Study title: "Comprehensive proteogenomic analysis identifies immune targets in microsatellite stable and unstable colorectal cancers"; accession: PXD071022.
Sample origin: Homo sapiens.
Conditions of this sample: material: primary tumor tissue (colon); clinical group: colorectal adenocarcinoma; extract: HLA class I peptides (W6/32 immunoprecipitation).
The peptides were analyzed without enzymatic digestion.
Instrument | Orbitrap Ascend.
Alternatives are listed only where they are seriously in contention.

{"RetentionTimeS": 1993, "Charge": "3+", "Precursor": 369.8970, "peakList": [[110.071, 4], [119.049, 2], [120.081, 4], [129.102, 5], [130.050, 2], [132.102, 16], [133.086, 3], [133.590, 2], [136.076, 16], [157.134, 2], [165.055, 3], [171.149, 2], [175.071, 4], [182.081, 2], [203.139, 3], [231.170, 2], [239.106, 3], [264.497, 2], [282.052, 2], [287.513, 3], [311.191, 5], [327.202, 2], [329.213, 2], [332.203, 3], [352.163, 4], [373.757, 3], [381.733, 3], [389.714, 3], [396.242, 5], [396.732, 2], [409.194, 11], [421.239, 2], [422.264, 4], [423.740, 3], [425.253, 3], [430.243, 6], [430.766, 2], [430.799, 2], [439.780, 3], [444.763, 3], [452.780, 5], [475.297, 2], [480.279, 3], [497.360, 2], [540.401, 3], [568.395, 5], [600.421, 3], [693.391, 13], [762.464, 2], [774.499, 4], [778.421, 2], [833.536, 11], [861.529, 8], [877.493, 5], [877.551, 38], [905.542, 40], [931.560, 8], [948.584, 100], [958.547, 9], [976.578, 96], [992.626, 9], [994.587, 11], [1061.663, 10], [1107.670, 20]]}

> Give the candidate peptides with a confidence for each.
{"HRDKRVLAL": "99%"}

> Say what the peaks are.
imm(H) 110.071 | y1 132.102 | y2 203.139 | b6²⁺ 396.732 | b3 409.194 | b7-NH3²⁺ 444.763 | b8-NH3²⁺ 480.279 | b5 693.391 | a7 877.551 | b7 905.542 | a8 948.584 | b8 976.578 | prec 1107.670

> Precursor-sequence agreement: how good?
Theoretical m/z 369.8964; mass error +1.7 ppm.

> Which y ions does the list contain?
y1 and y2.

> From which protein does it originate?
Spindlin-4 (SPIN4, Q56A73), residues 90 to 98.

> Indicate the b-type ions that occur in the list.
b3, b5, b6, b7 and b8.